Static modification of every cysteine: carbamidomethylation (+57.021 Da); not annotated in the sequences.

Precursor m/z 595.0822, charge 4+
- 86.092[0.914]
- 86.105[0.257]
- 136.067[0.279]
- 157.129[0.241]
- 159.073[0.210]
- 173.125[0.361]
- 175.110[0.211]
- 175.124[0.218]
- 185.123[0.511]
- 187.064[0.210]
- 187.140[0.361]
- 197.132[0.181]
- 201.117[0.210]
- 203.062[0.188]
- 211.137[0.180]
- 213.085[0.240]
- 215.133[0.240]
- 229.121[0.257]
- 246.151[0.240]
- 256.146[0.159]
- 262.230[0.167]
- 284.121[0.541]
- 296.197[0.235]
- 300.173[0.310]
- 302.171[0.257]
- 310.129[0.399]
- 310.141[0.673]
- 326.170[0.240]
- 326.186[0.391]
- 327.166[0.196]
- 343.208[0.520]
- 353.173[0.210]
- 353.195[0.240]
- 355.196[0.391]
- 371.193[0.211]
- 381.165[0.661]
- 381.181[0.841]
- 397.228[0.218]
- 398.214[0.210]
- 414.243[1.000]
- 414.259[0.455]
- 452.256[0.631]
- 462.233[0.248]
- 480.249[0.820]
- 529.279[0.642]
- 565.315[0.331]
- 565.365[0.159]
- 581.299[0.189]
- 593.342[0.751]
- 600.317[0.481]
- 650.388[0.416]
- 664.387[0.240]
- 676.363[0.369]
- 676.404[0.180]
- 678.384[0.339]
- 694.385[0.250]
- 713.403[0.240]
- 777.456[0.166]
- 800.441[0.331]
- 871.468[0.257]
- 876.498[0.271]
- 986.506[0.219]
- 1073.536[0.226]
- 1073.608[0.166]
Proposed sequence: IALPPDAVLTVTLSDASLADAPAR
Est. probability: 90%
Modified residues: none; Chemical formula: C105H177N27O35; Monoisotopic mass: 2376.2900 Da; Precursor mass error: +4.1 ppm; Cleavages seen: 12 of 23; Neutral mass: 2376.300 Da
Peak assignments:
* 175.124 = y(1)
* 343.208 = y(3)
* 414.243 = y(4)
* 529.279 = y(5)
* 600.317 = y(6)
* 713.403 = y(7)
* 800.441 = y(8)
* 871.468 = y(9)
* 986.506 = y(10)
* 1073.536 = y(11)
* 678.384 = b(7)
* 777.456 = b(8)
* 326.186 = y(3)-NH3
* 397.228 = y(4)-NH3
* 310.141 = int(PPD)
* 381.181 = int(PPDA)
* 480.249 = int(PPDAV)

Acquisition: The sample originates from Klebsiella pneumoniae. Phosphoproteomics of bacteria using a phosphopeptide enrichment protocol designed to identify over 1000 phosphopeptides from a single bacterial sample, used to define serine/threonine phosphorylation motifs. Sample conditions: extract: phosphopeptide enrichment. Enzymatic digestion was performed using trypsin. MS used: TripleTOF 5600.